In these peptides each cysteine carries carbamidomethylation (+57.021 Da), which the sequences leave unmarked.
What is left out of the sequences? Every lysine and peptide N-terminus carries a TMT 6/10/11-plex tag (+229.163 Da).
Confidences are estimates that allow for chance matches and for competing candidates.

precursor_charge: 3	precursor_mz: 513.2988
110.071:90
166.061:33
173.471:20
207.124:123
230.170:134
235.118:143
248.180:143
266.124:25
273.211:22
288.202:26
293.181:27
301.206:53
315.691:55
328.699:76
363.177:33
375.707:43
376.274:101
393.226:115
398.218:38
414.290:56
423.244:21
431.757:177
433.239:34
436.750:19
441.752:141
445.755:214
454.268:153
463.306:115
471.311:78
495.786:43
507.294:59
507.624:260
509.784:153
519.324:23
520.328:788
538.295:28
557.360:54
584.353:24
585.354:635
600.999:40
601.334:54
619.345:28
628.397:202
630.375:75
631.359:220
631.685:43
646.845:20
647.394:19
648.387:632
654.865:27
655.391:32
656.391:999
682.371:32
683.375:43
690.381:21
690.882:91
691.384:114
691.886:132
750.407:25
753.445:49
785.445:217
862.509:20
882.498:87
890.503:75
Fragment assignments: y1 +K (376.274), y2 +S (463.306), y3 +G (520.328), y4 +Q (648.387), y5 +H (785.445), y5++ (393.226), y6 +P (882.498), y6++ (441.752), y10++ (619.345), b1 +A (301.206), b2 +L (414.290), b3 +G (471.311), b4 +N (585.354), b5 +A (656.391), b6 +P (753.445), b7 +H (890.503), b7++ (445.755), b8++ +Q (509.784), b9++ +G (538.295), y4-H2O (630.375), y4-NH3 (631.359), y4-H2O++ (315.691), y6-NH3++ (433.239), b7-H2O++ (436.750), a1 (273.211), a4 (557.360), a5 (628.397), a7 (862.509), precursor-H2O+++ (507.294), precursor-NH3+++ (507.624), internal-PH-CO (207.124), internal-PH (235.118), internal-HQ (266.124), internal-PHQ (363.177), imm H (110.071), tag ion (230.170)
Leading candidate: ALGNAPHQGSK, 99%
Modified residues: only the fixed ones
Chemical formula: C61[13C]8H114N18[15N]2O19
Monoisotopic mass: 1536.8778 Da
Precursor mass error: -2.1 ppm
Share of listed intensity explained: 80%
Protein match: mitochondrial processing peptidase (CTHT_0055060, G0SBW8)
Taxon: Chaetomium thermophilum

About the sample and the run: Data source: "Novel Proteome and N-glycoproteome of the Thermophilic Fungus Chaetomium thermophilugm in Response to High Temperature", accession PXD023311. Species: Thermochaetoides thermophila. The peptides come from proteins digested with trypsin. Fragmentation was carried out by HCD, with Q Exactive Plus as the instrument.